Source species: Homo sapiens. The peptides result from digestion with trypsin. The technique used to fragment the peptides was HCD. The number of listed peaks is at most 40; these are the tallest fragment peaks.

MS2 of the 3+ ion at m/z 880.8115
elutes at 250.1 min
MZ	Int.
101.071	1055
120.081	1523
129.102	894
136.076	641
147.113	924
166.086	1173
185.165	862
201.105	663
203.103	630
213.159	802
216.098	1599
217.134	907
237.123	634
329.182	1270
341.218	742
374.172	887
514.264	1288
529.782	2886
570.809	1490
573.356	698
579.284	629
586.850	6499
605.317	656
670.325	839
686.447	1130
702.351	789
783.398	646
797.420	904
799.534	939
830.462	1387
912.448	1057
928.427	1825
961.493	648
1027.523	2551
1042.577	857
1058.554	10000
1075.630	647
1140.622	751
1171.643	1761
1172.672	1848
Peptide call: VLQGVNGEMVLSQLLPMAEQLLEK at M+1
Chance of being right: 0.90
PTMs: none
Calculated mass: 2638.4074 Da
Matched intensity: 50%
Bonds covered: 9 of 23
From protein: HEAT repeat-containing protein 1 (HEATR1, Q9H583)
Position in protein: 1021-1044
Organism: Homo sapiens
Measured neutral mass: 2639.413 Da (M+1 peak)
What each peak is:
1058.554 → y9
529.782 → y9 2+
1027.523 → b10
1171.643 → y10
216.098 → int(SQ)
830.462 → y7
329.182 → int(LSQ)
101.071 → Q immonium
147.113 → y1
797.420 → b8
129.102 → y1-H2O
185.165 → a2
670.325 → int(PMAEQL)
213.159 → b2
341.218 → b3
961.493 → y8